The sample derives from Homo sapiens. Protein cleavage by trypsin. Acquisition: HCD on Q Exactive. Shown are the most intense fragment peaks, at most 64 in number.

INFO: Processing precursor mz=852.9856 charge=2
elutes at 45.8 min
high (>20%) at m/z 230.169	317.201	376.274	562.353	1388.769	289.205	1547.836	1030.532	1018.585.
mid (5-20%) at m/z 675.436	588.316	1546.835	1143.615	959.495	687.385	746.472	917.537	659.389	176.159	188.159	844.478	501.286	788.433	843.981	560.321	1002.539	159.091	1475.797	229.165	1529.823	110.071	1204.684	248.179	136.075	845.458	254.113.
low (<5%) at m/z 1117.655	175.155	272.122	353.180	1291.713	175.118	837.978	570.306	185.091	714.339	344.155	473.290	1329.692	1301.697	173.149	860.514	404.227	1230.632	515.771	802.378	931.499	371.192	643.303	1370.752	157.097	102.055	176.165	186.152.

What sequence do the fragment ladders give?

The precursor has m/z 852.9856 and charge 2+, which gives a neutral mass of 1703.957 Da.

From the C-terminus, the y series, with water plus one proton (19.018) as its origin:
y1 376.274: +357.256 = K(+229.16)
y2 562.353: +186.079 = W
y3 675.436: +113.083 = L/I
y4 746.472: +71.036 = A
y5 860.514: +114.042 = N
y6 917.537: +57.023 = G
y7 1018.585: +101.048 = T
y8 1117.655: +99.070 = V
y9 1204.684: +87.029 = S
y10 1291.713: +87.029 = S
y11 1388.769: +97.056 = P
MH+ exceeds the last y ion by 316.19, corresponding to S with the terminal +229.16

The b series goes from the N-terminus, and its starting value is a proton (1.007):
b1 317.201: +316.194 = S with the terminal +229.16
b3 501.286: +184.085 = a gap consistent with P + S
b4 588.316: +87.030 = S
b5 687.385: +99.069 = V
b6 788.433: +101.048 = T
b7 845.458: +57.025 = G
b8 959.495: +114.037 = N
b9 1030.532: +71.037 = A
b10 1143.615: +113.083 = L/I
b11 1329.692: +186.077 = W
MH+ - H2O - last b ion: 357.26 = K(+229.16)

So the match is [TMT6plex]-SPSSVTGNALWK[TMT6plex], and its mass works out to 1703.961 Da. Caveat: nothing in these steps tells L from I.

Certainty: almost certain
Peak annotations: {"y1": 376.274, "y2": 562.353, "y3": 675.436, "y4": 746.472, "y5": 860.514, "y6": 917.537, "y7": 1018.585, "y8": 1117.655, "y9": 1204.684, "y10": 1291.713, "y11": 1388.769, "b1": 317.201, "b3": 501.286, "b4": 588.316, "b5": 687.385, "b6": 788.433, "b7": 845.458, "b8": 959.495, "b9": 1030.532, "b10": 1143.615, "b11": 1329.692, "y11-H2O": 1370.752, "b4-H2O": 570.306, "a1": 289.205, "a3": 473.290, "a4": 560.321, "a5": 659.389, "a8": 931.499, "a9": 1002.539, "a11": 1301.697, "prec-H2O^2": 843.981, "prec-NH3^2": 844.478, "PS-CO internal": 157.097, "PS internal": 185.091, "PSS-H2O internal": 254.113, "PSS internal": 272.122, "TGNA internal": 344.155, "PSSV internal": 371.192, "imm W": 159.091, "tag ion": 230.169}